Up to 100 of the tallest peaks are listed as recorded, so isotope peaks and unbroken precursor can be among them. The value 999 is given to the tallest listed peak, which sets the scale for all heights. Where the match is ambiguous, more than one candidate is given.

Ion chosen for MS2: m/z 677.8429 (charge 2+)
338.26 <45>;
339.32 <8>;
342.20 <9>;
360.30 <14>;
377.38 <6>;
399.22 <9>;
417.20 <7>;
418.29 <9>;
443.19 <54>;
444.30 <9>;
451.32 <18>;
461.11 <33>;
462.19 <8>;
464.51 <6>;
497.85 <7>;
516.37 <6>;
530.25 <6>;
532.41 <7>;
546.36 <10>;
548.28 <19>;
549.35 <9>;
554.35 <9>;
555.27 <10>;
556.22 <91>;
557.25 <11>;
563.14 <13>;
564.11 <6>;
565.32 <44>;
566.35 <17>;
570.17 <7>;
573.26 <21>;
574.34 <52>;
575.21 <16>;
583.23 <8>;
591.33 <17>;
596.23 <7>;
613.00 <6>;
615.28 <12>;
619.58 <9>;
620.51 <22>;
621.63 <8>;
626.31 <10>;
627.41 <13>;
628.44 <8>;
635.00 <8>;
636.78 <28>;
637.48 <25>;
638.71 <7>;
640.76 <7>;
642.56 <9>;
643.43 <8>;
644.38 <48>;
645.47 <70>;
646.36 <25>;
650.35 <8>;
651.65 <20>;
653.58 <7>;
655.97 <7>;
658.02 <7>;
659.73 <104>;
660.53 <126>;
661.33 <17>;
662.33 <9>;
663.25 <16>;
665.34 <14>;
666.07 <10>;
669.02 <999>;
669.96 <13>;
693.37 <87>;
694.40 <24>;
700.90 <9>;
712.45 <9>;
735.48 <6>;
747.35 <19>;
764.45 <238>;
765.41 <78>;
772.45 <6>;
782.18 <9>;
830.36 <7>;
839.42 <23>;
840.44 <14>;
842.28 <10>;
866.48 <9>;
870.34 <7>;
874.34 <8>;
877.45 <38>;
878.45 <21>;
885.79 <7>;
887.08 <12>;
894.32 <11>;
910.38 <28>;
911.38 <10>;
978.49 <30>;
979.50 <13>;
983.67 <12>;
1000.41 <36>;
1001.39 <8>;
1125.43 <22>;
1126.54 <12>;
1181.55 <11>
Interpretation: QTM[+15.9949]TLAQNLYR 99%
Theoretical neutral mass: 1353.6711 Da
Matched intensity: 59%
Cleavages seen: 6 of 10
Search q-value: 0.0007
Measured neutral mass: 1353.671 Da
Annotated peaks: y2 +YR at 338.26 | y4 +NL at 565.32 | y5 +Q at 693.37 | y6 +A at 764.45 | y7 +L at 877.45 | y8 +T at 978.49 | b4-17 at 461.11 | b5-18 at 573.26 | b5-17 at 574.34 | b6-18 at 644.38 | b9-17 at 1000.41 | precursor-18^2 at 669.02 | b4-17 M+1 at 462.19 | y4 M+1 at 566.35 | b5-17 M+1 at 575.21 | y5 M+1 at 694.40 | y6 M+1 at 765.41 | y7 M+1 at 878.45 | y8 M+1 at 979.50 | b9-17 M+1 at 1001.39

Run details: Species in the dataset: Bathymodiolus thermophilus and Bathymodiolus azoricus. Proteins were subjected to digestion with trypsin. Fragment masses are of low resolution, good to about 0.5 m/z.